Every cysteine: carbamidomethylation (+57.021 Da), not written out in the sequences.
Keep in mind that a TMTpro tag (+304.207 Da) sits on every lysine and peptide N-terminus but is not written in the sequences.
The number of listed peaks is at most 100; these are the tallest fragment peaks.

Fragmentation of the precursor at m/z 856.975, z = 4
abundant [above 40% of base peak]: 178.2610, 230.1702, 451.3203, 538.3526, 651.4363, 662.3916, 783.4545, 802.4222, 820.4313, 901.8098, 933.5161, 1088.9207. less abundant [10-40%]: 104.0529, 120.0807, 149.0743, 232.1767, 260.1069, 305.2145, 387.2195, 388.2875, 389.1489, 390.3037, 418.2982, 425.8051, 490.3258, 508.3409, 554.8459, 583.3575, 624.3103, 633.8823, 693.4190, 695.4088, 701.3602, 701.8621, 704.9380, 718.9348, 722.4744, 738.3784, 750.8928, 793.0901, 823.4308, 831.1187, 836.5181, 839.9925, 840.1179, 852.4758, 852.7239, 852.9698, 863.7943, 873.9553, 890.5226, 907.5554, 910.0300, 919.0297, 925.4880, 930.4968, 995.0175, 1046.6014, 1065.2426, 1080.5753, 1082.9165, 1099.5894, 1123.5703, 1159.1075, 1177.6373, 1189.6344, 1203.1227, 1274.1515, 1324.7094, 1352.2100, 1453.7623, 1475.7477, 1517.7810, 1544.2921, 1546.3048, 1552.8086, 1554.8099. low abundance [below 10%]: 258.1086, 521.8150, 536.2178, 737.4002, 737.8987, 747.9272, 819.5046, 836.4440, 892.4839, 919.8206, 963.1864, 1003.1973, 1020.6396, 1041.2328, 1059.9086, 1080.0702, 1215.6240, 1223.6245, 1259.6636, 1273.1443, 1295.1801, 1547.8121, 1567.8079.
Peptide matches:
#1 IKEEGTGIELTGIGSCEIANALSK with a sodium ion in place of a proton (+21.982 Da) (unlocalised) (fairly confident, 90%)
Protein: Pregnancy zone protein (Pzp, Q61838)
Protein positions: 325-348
Species: Mus musculus
Labelled peaks:
whole tag: 305.21
a1: 390.30
b1: 418.30
b2^2: 425.81
y1: 451.32
b3^2: 490.33
y2: 538.35
b4^2: 554.85
b5^2: 583.36
b6^2: 633.88
y3: 651.44
b7^2: 662.39
y10-NH3^2: 701.36
y10-NH3^2 isotope: 701.86
b8^2: 718.93
y4: 722.47
y11^2: 738.38
b9^2: 783.45
y13^2: 823.43
y5: 836.52
b10^2: 839.99
p-H2O^4: 852.48
p-NH3^4: 852.72
p-NH3^4 isotope: 852.97
y14^2: 873.96
b11^2: 890.52
y6: 907.56
b12-H2O^2: 910.03
b12^2: 919.03
y15^2: 930.50
y16^2: 995.02
y23^3: 1003.20
y7: 1020.64
y18^2: 1080.07
y18^2 isotope: 1080.58
y20^2: 1159.11
b17^2: 1203.12
y21^2: 1223.62
b18^2: 1259.66
b19^2: 1295.18
b20^2: 1352.21
y11: 1475.75

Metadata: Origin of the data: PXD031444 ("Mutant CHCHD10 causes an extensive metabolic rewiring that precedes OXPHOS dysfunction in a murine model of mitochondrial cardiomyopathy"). The sample analysed here came from Mus musculus. Conditions of this sample: material: heart. The protein sample was treated with trypsin for digestion. Which instrument and fragmentation? Orbitrap Fusion Lumos and HCD.